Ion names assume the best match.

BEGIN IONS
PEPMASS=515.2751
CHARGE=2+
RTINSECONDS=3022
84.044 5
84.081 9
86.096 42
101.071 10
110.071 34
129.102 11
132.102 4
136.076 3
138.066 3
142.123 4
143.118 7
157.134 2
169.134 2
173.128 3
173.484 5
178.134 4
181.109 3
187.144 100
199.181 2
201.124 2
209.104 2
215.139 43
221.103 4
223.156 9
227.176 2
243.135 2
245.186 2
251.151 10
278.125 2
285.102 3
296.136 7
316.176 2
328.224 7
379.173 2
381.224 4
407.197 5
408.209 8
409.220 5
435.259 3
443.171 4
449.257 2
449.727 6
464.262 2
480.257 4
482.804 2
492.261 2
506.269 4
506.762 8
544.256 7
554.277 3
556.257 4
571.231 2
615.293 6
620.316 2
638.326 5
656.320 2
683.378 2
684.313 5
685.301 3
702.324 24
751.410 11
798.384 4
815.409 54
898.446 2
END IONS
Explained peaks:
132.102: y1 +L
407.197: y3 +M(ox)Q
544.256: y4 +H
615.293: y5 +A
702.324: y6 +S
815.409: y7 +L
408.209: y7 2+
215.139: b2 +TL
328.224: b3 +L
898.446: b8
449.727: b8 2+
243.135: y2-NH3
480.257: y4-CH4SO
638.326: y6-CH4SO
684.313: y6-H2O
685.301: y6-NH3
751.410: y7-CH4SO
798.384: y7-NH3
187.144: a2
506.269: precursor-H2O 2+
506.762: precursor-NH3 2+
173.128: internal LS-CO
181.109: internal AH-CO
199.181: internal LL-CO
201.124: internal LS
209.104: internal AH
227.176: internal LL
278.125: internal SAH-H2O
285.102: internal HM(ox)
296.136: internal SAH
409.220: internal LSAH
443.171: internal SAHM(ox)
84.044: imm. Q-NH3
86.096: imm. L/I
101.071: imm. Q
110.071: imm. H
Proposed sequence: TLLSAHM(ox)QL, probability 99%
Chemical formula: C44H76N12O14S; Calculated monoisotopic mass: 1028.5325 Da; Error: +3.1 ppm; Explained intensity: 80%; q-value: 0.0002; Protein match: Zinc finger and BTB domain-containing protein 38 (ZBTB38, Q8NAP3); Location: 355-363; Taxon: Homo sapiens

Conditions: Sample from Homo sapiens. The sample: run type: fraction series; strain: SK-N-MC expressing HLA-A*02:01; material: cells; health: Ewing sarcoma; treatment: interferon gamma; dose: 100 IU/mL; time: 24 h; extract: HLA class I peptides (bb7.2 immunoprecipitation); fraction: 4. Enzyme field: none; sample not digested. These are HCD spectra acquired on Orbitrap Fusion.